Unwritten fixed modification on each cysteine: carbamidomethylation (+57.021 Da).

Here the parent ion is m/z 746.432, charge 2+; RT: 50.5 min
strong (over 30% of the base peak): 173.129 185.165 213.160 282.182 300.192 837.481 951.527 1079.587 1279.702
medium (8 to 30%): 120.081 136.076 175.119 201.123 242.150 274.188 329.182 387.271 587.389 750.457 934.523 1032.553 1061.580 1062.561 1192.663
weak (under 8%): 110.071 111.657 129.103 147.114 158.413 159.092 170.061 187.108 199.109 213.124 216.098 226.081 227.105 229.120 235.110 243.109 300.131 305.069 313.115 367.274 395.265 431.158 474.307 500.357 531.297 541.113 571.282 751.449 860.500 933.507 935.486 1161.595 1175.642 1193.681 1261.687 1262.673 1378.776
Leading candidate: IVSIQNSYSLIVR
Estimated confidence: 50%
Close rivals: IVSIQNSYSLLVR, probability 50%
The sequence fits with Ile and with Leu.
Precursor neutral mass: 1490.849 Da
Peak assignments for the first candidate: y1 (175.119), y2 (274.188), y3 (387.271), y4 (500.357), y5 (587.389), y6 (750.457), y7 (837.481), y8 (951.527), y9 (1079.587), y10 (1192.663), y11 (1279.702), y12 (1378.776), b2 (213.160), b3 (300.192), y8-H2O (933.507), y9-H2O (1061.580), y9-NH3 (1062.561), y9-H2O++ (531.297), y10-NH3 (1175.642), y11-H2O (1261.687), y11-NH3 (1262.673), b3-H2O (282.182), b4-H2O (395.265), a2 (185.165), internal-SI-CO (173.129), internal-VS (187.108), internal-SI (201.123), internal-IQ (242.150), internal-QN (243.109), internal-SIQ (329.182), imm Y (136.076)

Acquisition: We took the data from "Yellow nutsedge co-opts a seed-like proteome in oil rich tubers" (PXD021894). The study asks whether oil-rich, desiccation-tolerant tubers of yellow nutsedge accumulate a seed-like proteome. Proteomes of four stages of tuber development, in five replicates, were compared with roots and leaves. A lipid-droplet enriched fraction was also analysed. The sample was digested using trypsin. Recorded with HCD fragmentation (instrument: Q Exactive HF).